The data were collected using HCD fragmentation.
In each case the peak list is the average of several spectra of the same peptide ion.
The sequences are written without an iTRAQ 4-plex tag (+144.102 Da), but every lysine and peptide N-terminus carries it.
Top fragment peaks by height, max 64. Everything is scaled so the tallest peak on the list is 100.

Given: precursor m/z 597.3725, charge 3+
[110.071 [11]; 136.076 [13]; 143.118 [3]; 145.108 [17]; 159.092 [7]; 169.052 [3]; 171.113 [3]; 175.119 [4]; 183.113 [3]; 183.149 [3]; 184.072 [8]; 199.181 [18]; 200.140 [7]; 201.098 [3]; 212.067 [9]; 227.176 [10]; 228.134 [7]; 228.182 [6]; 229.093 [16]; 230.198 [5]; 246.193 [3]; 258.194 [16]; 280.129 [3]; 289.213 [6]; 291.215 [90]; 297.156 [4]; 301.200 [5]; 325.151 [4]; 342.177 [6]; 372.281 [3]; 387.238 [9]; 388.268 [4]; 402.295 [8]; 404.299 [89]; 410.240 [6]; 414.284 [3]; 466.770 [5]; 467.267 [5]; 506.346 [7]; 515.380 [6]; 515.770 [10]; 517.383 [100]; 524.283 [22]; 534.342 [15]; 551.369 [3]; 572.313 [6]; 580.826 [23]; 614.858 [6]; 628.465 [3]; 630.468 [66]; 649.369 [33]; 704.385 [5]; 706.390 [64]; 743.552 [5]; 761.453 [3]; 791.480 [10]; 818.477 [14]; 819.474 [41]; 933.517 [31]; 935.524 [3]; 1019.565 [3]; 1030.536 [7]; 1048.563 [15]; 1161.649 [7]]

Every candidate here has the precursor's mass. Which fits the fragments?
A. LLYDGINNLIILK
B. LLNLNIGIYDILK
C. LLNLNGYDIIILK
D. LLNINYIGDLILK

Result: A, LLYDGINNLIILK. Per candidate, the matched b and y ions number 12 for A, 4 for B, 7 for C and 5 for D.

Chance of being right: 0.99
Fragment annotation: Imm-Y (136.076); internal GI-CO (143.118); intact tag (145.108); internal GI (171.113); internal LI-CO (199.181); internal IN-CO (200.140); internal NN-CO (201.098); internal LI (227.176); internal IN (228.134); internal NN (229.093); a1 (230.198); b1 (258.194); y1 (291.215); internal INN (342.177); y5 2+ (372.281); y2 (404.299); a3 (506.346); y3 (517.383); b3 (534.342); y4 (630.468); b4 (649.369); b5 (706.390); y5 (743.552); a6 (791.480); b6 (819.474); b7 (933.517); b8-NH3 (1030.536)